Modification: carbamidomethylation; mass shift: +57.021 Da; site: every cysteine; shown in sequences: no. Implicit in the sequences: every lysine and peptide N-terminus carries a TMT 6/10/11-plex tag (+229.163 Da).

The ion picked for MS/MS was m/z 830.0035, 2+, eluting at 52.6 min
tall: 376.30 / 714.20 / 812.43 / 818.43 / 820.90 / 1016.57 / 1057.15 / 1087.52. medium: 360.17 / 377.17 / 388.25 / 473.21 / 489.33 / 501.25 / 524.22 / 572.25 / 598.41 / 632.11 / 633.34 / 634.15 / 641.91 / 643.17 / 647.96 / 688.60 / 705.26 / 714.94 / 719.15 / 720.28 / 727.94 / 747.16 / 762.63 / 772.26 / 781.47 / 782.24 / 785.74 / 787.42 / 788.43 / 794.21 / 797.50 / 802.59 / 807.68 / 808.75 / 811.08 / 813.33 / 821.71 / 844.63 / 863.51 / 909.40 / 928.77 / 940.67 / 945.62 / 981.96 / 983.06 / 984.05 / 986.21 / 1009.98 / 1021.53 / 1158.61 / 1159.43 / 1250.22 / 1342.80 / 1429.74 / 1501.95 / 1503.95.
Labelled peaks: 719.15 = y_7, 945.62 = y_9, 1016.57 = y_10, 1087.52 = y_11, 1158.61 = y_12, 1342.80 = y_14, 388.25 = b_2, 501.25 = b_3, 572.25 = b_4, 643.17 = b_5, 714.20 = b_6, 940.67 = b_8, 360.17 = a_2 or y_7^2+, 473.21 = a_3 or y_9^2+, 820.90 = parent-H2O^2+, 720.28 = y_7 iso1, 1159.43 = y_12 iso1
Interpretation: SALAAAILATTLTGR
Probability correct: 99%
Modifications: only the fixed ones | Molecular formula: C70[13C]4H132N19[15N]O22 | Calculated monoisotopic mass: 1657.9930 Da | Precursor error: -0.3 ppm | Backbone bonds with an ion: 7 of 14 | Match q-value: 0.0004 | Protein: Centrosomal protein of 89 kDa (CEP89, Q96ST8) | Position in protein: 50-64 | Species: Homo sapiens | Stretches of unproven order: A9-R15

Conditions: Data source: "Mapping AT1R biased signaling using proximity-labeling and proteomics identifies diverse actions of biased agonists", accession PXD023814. Species: Homo sapiens. The sample: material: cells (streptavidin-enriched proximity-labeled proteins); genotype: doxycycline-inducible AT1R-APEX overexpression; extract: biotin-streptavidin enrichment; method: TMT multiplexed labeling, Orbitrap. Protein digestion was performed with trypsin. Ions fragmented via CID. Fragment tolerance: 0.5 m/z.